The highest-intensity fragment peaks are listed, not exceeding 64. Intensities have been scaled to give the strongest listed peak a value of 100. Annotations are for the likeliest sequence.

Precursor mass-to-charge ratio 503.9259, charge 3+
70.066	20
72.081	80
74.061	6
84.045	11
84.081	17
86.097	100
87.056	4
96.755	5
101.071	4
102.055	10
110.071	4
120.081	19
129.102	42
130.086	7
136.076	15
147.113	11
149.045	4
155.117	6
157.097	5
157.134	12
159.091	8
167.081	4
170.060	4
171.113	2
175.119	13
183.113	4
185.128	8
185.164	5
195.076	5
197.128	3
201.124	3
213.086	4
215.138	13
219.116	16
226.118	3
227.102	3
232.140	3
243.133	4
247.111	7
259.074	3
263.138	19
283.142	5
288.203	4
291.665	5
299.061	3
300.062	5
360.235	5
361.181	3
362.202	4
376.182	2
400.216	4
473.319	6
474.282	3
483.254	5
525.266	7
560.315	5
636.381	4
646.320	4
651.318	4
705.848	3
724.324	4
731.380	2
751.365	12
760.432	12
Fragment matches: 147.113 is y1 +K | 74.061 is y1++ | 362.202 is y4 +GGT | 525.266 is y5 +Y | 263.138 is y5++ | 751.365 is y7 +PE | 376.182 is y7++ | 705.848 is y13++ | 157.097 is b2 +VG | 400.216 is b4 +DK | 646.320 is b6 +VM(+15.99) | 130.086 is y1-NH3 | 129.102 is a2 | 219.116 is int(VM(+15.99)-CO) | 227.102 is int(PE) | 247.111 is int(VM(+15.99)) | 70.066 is P immonium | 72.081 is V immonium | 84.045 is E-H2O immonium | 84.081 is K-NH3 immonium | 86.097 is L/I immonium | 102.055 is E immonium | 136.076 is Y immonium
Match: VGDKVM(+15.99)LPEYGGTK (prob. 99%)
Formula: C66H108N16O22S | Monoisotopic mass: 1508.7545 Da | Precursor mass error: +0.9 ppm | Bonds covered: 8 of 13 | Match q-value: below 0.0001 | Observed mass: 1508.756 Da | Order not fixed by the main ion series: D3-K4, V5-M6, P8-E9, G11-T13

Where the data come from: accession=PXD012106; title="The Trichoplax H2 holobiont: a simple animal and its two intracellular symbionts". The sample was sourced from Trichoplax sp. H2. Experimental condition: material: whole animals. Proteins were cut into peptides with trypsin. Acquisition details: instrument Q Exactive, fragmentation HCD.